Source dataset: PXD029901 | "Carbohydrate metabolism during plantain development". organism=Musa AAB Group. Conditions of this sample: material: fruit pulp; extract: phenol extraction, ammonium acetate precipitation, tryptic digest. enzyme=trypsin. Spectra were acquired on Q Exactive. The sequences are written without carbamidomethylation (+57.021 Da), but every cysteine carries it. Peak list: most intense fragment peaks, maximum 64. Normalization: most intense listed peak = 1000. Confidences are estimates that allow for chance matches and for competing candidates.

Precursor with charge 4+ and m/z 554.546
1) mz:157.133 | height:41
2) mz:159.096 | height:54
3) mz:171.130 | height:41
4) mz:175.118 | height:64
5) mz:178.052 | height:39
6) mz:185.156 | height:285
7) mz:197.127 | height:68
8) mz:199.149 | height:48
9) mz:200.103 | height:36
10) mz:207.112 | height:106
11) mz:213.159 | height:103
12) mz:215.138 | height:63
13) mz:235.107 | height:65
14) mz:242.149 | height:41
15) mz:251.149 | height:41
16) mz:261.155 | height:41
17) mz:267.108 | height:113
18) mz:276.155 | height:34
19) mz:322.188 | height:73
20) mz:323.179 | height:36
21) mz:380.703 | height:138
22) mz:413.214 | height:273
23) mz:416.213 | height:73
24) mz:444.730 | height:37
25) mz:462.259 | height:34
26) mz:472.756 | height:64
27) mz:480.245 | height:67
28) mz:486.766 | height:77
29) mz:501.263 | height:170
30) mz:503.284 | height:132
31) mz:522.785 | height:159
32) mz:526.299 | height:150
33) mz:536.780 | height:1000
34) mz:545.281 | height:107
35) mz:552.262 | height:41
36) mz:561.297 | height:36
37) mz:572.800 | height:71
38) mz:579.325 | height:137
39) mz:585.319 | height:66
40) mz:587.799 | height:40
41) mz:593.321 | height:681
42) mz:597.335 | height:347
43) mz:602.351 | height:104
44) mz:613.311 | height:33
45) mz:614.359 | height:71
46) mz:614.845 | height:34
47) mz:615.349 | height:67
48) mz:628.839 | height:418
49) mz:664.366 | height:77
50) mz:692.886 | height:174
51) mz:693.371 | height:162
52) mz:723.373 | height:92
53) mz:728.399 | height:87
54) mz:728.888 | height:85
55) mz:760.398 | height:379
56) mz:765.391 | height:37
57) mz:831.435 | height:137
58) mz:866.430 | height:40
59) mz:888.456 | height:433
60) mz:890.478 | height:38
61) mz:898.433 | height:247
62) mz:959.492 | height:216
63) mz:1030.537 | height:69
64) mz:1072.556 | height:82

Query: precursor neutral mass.
2214.155 Da, obtained as 4 × (m/z − 1.00728).

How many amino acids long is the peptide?
The peptide has 21 residues.

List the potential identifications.
HKEHLGELGALAAGAYALHEK, secure

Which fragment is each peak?
200.103 int(AAG)
207.112 y3++
235.107 int(AY)
242.149 int(LGA)
251.149 int(HL)
267.108 int(EH)
276.155 y2
322.188 int(ALH)
323.179 b5++
380.703 y6++
413.214 y3
416.213 b7++
444.730 y8++
462.259 y14+++
472.756 b8++
480.245 y9++
501.263 b9++
526.299 y4
536.780 b10++
579.325 y5-H2O
593.321 b11++
597.335 y5
628.839 b12++
664.366 b13++
692.886 y14++
693.371 y20+++
728.399 b15++
760.398 y6
831.435 y7
888.456 y8
959.492 y9
1030.537 y10
1072.556 b10

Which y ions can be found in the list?
y2, y3, y4, y5, y6, y7, y8, y9, y10, y14 and y20.

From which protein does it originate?
(wild Malaysian banana) hypothetical protein (GSMUA_173680.1, A0A804JL42, Musa acuminata), residues 36 to 56 (shared; other genes: 1).

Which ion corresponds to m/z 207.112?
The peak at m/z 207.112 is y3++: the last 3 residues (HEK), charge 2+.